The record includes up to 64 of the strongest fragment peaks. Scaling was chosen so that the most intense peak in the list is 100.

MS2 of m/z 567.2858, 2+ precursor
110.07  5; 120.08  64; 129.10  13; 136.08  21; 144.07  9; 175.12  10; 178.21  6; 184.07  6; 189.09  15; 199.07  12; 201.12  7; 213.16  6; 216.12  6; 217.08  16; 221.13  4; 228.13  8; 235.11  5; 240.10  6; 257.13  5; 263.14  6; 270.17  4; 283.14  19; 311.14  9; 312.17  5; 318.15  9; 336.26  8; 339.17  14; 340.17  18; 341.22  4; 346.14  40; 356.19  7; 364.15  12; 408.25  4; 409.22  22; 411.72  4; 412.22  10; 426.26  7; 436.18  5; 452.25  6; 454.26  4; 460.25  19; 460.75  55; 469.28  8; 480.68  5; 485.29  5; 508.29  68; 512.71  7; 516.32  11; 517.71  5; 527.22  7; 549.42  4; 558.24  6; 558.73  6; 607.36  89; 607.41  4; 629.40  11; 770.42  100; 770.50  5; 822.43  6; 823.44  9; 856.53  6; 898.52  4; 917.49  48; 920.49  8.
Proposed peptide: DTFYVVSFR
Assignment confidence: secure, 99%
Alternative assignments: none in contention
Molecular formula: C54H76N12O15
Monoisotopic mass: 1132.5553 Da
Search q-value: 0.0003
Neutral mass: 1132.557 Da
Annotated peaks:
120.08	immonium F
136.08	immonium Y
175.12	y1
189.09	a2
199.07	b2-H2O
217.08	b2
235.11	internal SF
263.14	internal YV
283.14	internal FY-CO
311.14	internal FY
346.14	b3-H2O
364.15	b3
409.22	y3
508.29	y4
527.22	b4
607.36	y5
770.42	y6
917.49	y7

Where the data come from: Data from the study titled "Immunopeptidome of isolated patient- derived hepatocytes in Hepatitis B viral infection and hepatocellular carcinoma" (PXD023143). Source organism: Homo sapiens. Sample conditions: extract: HLA-I bound peptides (immunoprecipitation). Enzyme field: none; sample not digested. The fragmentation method was HCD, and the measurements were made on Orbitrap Fusion Lumos.